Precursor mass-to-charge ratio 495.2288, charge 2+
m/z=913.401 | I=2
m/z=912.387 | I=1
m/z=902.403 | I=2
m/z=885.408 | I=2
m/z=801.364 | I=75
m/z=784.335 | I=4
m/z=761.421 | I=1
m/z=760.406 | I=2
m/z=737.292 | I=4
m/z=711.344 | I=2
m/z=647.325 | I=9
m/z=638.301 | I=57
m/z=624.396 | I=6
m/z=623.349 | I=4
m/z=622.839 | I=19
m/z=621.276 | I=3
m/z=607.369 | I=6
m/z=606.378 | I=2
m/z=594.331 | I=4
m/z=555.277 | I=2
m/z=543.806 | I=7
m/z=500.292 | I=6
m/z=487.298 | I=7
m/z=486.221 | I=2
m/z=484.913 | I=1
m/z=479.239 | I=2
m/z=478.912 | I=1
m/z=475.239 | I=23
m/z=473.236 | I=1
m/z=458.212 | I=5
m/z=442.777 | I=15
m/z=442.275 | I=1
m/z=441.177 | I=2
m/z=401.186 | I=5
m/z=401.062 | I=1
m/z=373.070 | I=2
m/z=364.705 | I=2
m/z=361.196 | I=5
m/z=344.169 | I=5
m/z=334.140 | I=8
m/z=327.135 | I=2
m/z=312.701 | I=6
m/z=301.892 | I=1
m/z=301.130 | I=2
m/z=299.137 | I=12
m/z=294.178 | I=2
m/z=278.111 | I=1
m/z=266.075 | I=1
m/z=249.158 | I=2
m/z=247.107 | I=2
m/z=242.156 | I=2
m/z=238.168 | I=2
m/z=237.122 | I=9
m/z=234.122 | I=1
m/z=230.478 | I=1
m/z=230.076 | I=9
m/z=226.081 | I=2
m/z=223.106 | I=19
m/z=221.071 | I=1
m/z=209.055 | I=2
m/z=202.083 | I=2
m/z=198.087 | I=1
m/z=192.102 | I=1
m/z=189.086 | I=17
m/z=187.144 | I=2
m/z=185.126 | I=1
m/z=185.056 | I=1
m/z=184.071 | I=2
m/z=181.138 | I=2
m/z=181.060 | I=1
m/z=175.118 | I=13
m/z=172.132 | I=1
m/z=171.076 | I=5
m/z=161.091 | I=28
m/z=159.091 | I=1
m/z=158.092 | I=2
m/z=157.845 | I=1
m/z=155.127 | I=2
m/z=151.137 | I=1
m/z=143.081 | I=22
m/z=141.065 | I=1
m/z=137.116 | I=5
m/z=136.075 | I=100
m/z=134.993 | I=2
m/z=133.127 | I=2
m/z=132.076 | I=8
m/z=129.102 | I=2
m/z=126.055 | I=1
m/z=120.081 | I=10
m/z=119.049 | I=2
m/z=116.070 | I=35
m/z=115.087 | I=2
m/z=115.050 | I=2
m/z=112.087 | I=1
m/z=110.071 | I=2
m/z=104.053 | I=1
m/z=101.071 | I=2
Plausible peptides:
1. STYYNWR [strong]
Mods: none | Elemental formula: C46H60N12O13 | Matched intensity: 56% | Backbone bonds with an ion: 6 of 6 | Neutral mass: 988.443 Da | Order not fixed by the main ion series: none
Fragment matches: immonium R-NH3 112.087, immonium Y 136.075, y1-NH3 158.092, immonium W 159.091, a2 161.091, b2-H2O 171.076, y1 175.118, b2 189.086, internal YN 278.111, internal YY-CO 299.137, internal NW 301.130, internal YY 327.135, b3-H2O 334.140, y2-NH3 344.169, y2 361.196, y5++ 401.186, internal YYN 441.177, y3-NH3 458.212, y3 475.239, parent-H2O++ 486.221, y4-NH3 621.276, y4 638.301, y5-NH3 784.335, y5 801.364, y6 902.403

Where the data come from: Origin (species): Homo sapiens. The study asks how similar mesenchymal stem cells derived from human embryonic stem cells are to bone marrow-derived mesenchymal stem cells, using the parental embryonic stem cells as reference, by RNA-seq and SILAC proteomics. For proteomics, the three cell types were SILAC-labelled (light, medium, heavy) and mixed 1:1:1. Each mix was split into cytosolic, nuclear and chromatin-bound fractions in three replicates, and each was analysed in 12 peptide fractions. The sample: material: cultured cells; method: SILAC triplex (light, medium, heavy), Q Exactive HCD DDA; mixed cell types: embryonic stem cells, embryonic stem cell-derived MSC, bone marrow-derived MSC; extract: cytosolic protein fraction; fraction: 11. Peptides were produced with trypsin as the protease. Ions fragmented via HCD.